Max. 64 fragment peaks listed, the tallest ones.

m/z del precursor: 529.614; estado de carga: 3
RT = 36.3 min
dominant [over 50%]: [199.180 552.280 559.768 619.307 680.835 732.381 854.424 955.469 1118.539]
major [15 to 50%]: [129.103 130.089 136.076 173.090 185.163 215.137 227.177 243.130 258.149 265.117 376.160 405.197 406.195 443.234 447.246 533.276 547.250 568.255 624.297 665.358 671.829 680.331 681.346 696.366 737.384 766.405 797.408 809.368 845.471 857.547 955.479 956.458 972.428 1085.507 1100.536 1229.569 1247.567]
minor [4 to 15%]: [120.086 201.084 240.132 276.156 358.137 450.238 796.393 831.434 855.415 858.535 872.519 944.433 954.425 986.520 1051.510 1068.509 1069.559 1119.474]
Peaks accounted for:
129.103 y1-H2O+
136.076 imm(Y)
199.180 a2+
227.177 b2+
258.149 y2-H2O+
265.117 YT internal
276.156 y2+
405.197 y3+
406.195 LEY internal
450.238 GTKY internal
559.768 y9++
568.255 y4+
624.297 y10++
671.829 y11-H2O++
680.835 y11++
696.366 y5+
737.384 y12++
797.408 y6+
854.424 y7+
955.469 y8+
1100.536 y9-H2O+
1118.539 y9+
1229.569 y10-H2O+
1247.567 y10+
Putative peptide: LLLEYTGTKYEEK
Certainty: confident, 99%
Not ruled out: nothing close
Modifications: none | Molecular formula: C73H115N15O24 | Explained intensity: 52% | Bond coverage: 11 of 12

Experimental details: Organism(s): Cyprinus carpio. The sample: material: skin mucus; treatment: Ichthyophthirius multifiliis exposure by cohabitation; time: 1 day post-exposure; group: exposed 1 day. The digest was prepared with trypsin. Instrument | TripleTOF 5600.